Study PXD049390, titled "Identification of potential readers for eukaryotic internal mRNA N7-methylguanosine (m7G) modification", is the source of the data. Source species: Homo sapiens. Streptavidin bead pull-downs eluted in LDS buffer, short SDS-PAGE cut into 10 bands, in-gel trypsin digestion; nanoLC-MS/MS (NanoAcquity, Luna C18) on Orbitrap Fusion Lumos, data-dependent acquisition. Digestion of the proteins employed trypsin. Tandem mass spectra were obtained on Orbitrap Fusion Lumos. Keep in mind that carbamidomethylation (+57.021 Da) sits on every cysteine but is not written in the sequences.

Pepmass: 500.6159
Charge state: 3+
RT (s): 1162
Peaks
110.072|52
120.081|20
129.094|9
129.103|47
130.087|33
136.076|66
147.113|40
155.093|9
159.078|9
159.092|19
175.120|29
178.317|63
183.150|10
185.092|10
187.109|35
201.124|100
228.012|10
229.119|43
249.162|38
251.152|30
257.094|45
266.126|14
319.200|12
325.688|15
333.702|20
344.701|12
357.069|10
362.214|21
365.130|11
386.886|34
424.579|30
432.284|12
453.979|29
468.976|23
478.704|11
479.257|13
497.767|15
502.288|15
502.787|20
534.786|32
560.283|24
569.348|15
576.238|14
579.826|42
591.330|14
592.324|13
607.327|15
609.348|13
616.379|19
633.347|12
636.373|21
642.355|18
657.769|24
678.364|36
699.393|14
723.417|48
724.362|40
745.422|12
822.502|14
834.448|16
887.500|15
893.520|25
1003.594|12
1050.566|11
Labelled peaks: 147.113 = y1 +K, 319.200 = y3 +TA, 432.284 = y4 +L, 569.348 = y5 +H, 333.702 = y6²⁺ +P, 723.417 = y7 +G, 362.214 = y7²⁺, 893.520 = y9 +AV, 579.826 = y11²⁺ +HQ, 386.886 = y11³⁺, 636.373 = y12²⁺ +L, 424.579 = y12³⁺, 229.119 = b2 +DL, 479.257 = b4 +LH, 607.327 = b5 +Q, 678.364 = b6 +A, 834.448 = b8 +VG, 534.786 = b10²⁺ +PH, 591.330 = b11²⁺ +L, 129.103 = y1-H2O, 130.087 = y1-NH3, 502.288 = y10-H2O²⁺, 502.787 = y10-NH3²⁺, 1050.566 = b10-H2O, 633.347 = b12-NH3²⁺, 201.124 = a2, 251.152 = LH internal, 266.126 = HQ internal, 110.072 = immonium H
Candidates:
- DLLHQAVGPHLTAK: 99%
PTMs: none
Elemental formula: C67H110N20O19
Theoretical neutral mass: 1498.8256 Da
Precursor mass error: +0.2 ppm
Matched intensity: 53%
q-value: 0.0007
Taxon: Homo sapiens
Measured neutral mass: 1498.826 Da
Order taken from the database: D1-L2, T12-A13